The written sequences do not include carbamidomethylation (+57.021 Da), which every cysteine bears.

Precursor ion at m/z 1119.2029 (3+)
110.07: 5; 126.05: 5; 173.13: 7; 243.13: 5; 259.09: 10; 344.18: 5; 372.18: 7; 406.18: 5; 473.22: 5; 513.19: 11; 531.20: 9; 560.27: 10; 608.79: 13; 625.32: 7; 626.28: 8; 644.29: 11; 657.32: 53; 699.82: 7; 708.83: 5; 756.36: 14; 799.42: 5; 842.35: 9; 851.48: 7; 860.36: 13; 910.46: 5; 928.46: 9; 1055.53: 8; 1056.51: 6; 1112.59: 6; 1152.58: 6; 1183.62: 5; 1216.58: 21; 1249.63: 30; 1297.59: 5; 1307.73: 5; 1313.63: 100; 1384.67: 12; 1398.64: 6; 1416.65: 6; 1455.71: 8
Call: TDGEGALSEPSATVTIEELAAPPPPVLM[Oxidation]HHGES
Posterior probability: 0.90
Modifications: oxidation on M28
Chemical formula: C144H227N37O53S
Monoisotopic mass: 3354.5926 Da
Matched intensity: 81%
Bonds covered: 9 of 32
Protein match: Alpha-1B-glycoprotein (A1BG, P04217)
Protein positions: 186-218
Species: Homo sapiens
Precursor neutral mass: 3354.587 Da
Order taken from the database: T1-A6, S8-E9, P10-T15, I16-L19, P24-S33
Annotation: [(110.07, "imm. H"), (243.13, "internal-IE"), (259.09, "internal-EE"), (344.18, "internal-TIE"), (372.18, "internal-IEE"), (473.22, "internal-TIEE"), (513.19, "b6-H2O"), (531.20, "b6"), (560.27, "y10++"), (608.79, "y11++"), (625.32, "y12-CH4SO++"), (626.28, "b7-H2O"), (644.29, "b7"), (657.32, "y12++"), (842.35, "b9-H2O"), (860.36, "b9"), (1055.53, "y10-CH4SO"), (1152.58, "y11-CH4SO"), (1216.58, "y11"), (1249.63, "y12-CH4SO"), (1297.59, "b14-H2O"), (1313.63, "y12"), (1384.67, "y13"), (1398.64, "b15-H2O"), (1416.65, "b15"), (1455.71, "y14")]

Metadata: The biological source of the sample is Homo sapiens. The sample: extract: depleted plasma, basic reversed-phase peptide fraction; fraction: 6. Tandem mass spectra were obtained by HCD.